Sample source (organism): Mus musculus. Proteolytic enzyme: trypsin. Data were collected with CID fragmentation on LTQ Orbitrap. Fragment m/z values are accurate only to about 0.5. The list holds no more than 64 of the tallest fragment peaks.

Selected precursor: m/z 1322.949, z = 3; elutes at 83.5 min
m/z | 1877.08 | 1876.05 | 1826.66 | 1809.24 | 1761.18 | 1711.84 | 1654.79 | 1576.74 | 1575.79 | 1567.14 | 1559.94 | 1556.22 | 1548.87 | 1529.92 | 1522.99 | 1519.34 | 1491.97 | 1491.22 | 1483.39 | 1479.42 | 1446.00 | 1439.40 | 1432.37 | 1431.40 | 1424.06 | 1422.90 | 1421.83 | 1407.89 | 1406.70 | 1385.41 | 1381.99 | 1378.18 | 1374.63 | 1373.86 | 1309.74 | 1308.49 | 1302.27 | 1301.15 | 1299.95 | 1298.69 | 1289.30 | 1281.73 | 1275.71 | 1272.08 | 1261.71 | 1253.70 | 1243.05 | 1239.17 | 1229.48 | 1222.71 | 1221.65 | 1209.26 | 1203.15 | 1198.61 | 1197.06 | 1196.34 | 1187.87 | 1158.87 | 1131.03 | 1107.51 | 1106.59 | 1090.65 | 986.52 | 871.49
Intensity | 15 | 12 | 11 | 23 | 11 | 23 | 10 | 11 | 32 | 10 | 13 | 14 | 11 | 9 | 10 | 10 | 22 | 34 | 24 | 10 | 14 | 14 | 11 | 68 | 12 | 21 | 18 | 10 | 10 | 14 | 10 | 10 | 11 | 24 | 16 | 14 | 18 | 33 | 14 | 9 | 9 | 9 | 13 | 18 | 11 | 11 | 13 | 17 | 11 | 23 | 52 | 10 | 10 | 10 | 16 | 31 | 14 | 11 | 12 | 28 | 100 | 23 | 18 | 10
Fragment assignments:
| m/z | ion |
|---|---|
| 1106.59 | y10+ |
| 1221.65 | y11+ |
| 1575.79 | y14+ |
| 1876.05 | y17+ |
| 1272.08 | y22++ |
| 1385.41 | y24++ |
| 1491.22 | y26++ |
| 1548.87 | y27++ |
| 871.49 | b8+ |
| 986.52 | b9+ |
| 1198.61 | b11+ |
| 1196.34 | b21++ |
| 1373.86 | b24++ |
| 1431.40 | b25++ |
| 1809.24 | b32++ |
| 1107.51 | y10+ isotope |
| 1222.71 | y11+ isotope |
| 1576.74 | y14+ isotope |
| 1877.08 | y17+ isotope |
Possible sequences:
1. LMGDEPDLDPDINKDFFESNVLQLDPSLLTEN[Deamidated]GM[Oxidation]K (confidence 80%)
2. none of these (confidence 20%)
Neutral mass: 3965.825 Da